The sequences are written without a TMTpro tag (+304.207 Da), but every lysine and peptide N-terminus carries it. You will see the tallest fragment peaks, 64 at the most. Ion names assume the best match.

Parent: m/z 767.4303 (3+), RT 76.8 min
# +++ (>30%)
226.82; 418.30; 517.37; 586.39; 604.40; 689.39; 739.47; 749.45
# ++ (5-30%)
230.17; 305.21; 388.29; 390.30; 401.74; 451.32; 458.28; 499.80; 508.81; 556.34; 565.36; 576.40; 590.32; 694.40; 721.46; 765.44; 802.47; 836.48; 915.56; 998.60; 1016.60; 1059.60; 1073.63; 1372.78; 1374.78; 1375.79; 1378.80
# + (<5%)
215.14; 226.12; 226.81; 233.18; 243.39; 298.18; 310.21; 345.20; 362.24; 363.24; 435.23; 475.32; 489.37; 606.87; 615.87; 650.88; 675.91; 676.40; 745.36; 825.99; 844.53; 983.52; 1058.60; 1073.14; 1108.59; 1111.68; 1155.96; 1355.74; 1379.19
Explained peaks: 305.21 cleaved tag, 451.32 y1+, 565.36 y2+, 590.32 b4+, 676.40 y3-H2O+, 689.39 b5+, 694.40 y3+, 765.44 y4+, 802.47 b6+, 836.48 y5+, 915.56 b7+, 983.52 y6+, 998.60 b8-H2O+, 1016.60 b8+, 1111.68 b9-H2O+
Best match: NGGGVILTITSM[Oxidation]AAENK 0.99
Formula: C86[13C]14H172N22[15N]4O32S
Mass error: -0.5 ppm
Share of listed intensity explained: 25%
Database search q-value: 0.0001
Precursor neutral mass: 2299.269 Da

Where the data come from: Proteins were proteolysed with trypsin. The spectra were recorded on Orbitrap Fusion Lumos.